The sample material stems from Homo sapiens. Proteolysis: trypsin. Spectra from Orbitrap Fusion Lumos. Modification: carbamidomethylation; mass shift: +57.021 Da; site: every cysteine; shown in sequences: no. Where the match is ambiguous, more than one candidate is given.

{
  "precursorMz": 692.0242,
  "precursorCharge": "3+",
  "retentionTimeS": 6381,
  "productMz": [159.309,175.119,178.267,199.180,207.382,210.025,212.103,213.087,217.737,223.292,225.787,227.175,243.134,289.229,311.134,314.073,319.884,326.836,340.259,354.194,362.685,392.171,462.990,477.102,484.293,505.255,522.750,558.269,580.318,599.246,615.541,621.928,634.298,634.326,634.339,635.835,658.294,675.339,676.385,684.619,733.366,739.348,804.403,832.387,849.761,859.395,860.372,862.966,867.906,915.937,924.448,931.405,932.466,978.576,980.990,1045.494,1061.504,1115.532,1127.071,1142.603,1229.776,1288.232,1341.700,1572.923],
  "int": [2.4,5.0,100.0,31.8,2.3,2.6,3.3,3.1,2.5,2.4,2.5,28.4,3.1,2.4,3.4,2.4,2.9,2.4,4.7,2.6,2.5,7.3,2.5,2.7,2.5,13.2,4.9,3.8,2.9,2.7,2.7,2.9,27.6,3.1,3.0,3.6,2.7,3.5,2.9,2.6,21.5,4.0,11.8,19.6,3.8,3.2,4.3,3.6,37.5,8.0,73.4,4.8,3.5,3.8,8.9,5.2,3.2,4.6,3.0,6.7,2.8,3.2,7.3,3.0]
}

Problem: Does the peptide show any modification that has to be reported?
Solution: Nope.

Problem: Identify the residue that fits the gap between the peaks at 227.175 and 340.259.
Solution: Measured gap 113.084 versus residue mass 113.084: a match to leucine or isoleucine (L/I).

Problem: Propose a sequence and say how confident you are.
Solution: {"LLLAWREMEQAVELCGR": "99%"}

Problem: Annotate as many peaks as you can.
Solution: 175.119 y(1), 199.180 a(2), 227.175 b(2), 243.134 internal EL, 340.259 b(3), 392.171 y(3), 484.293 internal LLAW, 505.255 y(4), 634.298 y(5), 635.835 b(10)++, 733.366 y(6), 739.348 y(12)++, 804.403 y(7), 832.387 y(13)++, 859.395 y(14)-NH3++, 867.906 y(14)++, 915.937 y(15)-NH3++, 924.448 y(15)++, 932.466 y(8), 980.990 y(16)++, 1061.504 y(9), 1142.603 b(9), 1341.700 b(11)